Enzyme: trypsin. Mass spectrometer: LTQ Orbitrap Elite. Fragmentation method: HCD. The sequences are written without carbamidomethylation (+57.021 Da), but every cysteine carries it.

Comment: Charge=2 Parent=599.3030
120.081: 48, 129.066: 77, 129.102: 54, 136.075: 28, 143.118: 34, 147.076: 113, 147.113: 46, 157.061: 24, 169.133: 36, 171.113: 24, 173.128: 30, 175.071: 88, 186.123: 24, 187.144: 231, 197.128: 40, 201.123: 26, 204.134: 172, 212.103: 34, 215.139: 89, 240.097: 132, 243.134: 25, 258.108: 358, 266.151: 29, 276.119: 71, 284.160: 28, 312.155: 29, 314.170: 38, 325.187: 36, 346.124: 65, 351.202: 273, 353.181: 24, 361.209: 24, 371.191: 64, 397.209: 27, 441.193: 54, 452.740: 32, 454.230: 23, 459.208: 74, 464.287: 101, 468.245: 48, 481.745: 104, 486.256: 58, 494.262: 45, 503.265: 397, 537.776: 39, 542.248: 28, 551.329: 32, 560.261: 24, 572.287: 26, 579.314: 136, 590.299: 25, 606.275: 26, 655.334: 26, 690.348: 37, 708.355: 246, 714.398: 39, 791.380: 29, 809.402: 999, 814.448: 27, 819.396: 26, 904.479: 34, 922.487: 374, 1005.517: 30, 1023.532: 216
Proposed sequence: SSTLTEDIFGK [confident, 99%]
Modifications: none; Molecular formula: C52H84N12O20; Theoretical neutral mass: 1196.5925 Da; Mass error: -0.9 ppm; Intensity explained: 77%; Cleavages seen: 9 of 10; Precursor neutral mass: 1196.591 Da; Order not fixed by the main ion series: none
Assignments:
147.113: y1
204.134: y2
351.202: y3
464.287: y4
579.314: y5
708.355: y6
809.402: y7
922.487: y8
1023.532: y9
175.071: b2
276.119: b3
129.102: y1-H2O
186.123: y2-H2O
690.348: y6-H2O
904.479: y8-H2O
452.740: y8-H2O++
1005.517: y9-H2O
503.265: y9-H2O++
157.061: b2-H2O
258.108: b3-H2O
371.191: b4-H2O
147.076: a2
590.299: p-H2O++
187.144: int TL-CO
197.128: int TL-H2O
215.139: int TL
346.124: int TED
459.208: int LTED
120.081: imm(F)